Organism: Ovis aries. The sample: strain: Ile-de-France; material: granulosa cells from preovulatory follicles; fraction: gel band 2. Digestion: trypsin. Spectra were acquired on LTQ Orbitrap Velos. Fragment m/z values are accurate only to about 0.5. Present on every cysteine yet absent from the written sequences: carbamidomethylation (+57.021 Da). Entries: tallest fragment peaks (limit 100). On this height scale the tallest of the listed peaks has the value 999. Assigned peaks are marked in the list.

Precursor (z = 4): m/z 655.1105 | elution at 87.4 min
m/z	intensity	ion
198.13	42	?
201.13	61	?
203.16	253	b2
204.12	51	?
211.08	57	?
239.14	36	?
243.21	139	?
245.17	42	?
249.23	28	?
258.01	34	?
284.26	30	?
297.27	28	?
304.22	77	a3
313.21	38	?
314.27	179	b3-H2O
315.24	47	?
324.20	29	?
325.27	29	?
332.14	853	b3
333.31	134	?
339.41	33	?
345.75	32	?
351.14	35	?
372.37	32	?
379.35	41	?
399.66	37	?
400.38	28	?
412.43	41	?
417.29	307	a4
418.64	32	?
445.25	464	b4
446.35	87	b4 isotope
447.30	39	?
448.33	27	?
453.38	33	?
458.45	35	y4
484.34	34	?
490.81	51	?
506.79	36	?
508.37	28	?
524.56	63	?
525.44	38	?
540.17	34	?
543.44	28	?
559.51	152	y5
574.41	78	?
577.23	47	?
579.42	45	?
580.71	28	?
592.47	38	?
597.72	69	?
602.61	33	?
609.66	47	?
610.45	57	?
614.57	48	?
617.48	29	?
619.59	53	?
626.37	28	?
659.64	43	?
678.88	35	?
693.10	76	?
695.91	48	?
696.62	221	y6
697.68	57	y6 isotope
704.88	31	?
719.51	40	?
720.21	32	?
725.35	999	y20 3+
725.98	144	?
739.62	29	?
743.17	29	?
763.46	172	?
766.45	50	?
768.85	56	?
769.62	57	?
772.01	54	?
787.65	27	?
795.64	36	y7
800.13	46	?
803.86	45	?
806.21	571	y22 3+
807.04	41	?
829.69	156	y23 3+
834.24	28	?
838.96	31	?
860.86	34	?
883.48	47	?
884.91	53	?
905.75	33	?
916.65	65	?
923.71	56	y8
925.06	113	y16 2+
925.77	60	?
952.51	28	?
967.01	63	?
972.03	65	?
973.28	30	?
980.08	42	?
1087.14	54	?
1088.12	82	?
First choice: MAELPGAVEALQKVQEQVHTLLGR (0.99)
Modified residues: none | Chemical formula: C114H193N33O35S | Error: +2.7 ppm | Bond coverage: 10 of 23 | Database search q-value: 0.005 | Residues the ladder does not order: P5-V8, E9-E16, L21-R24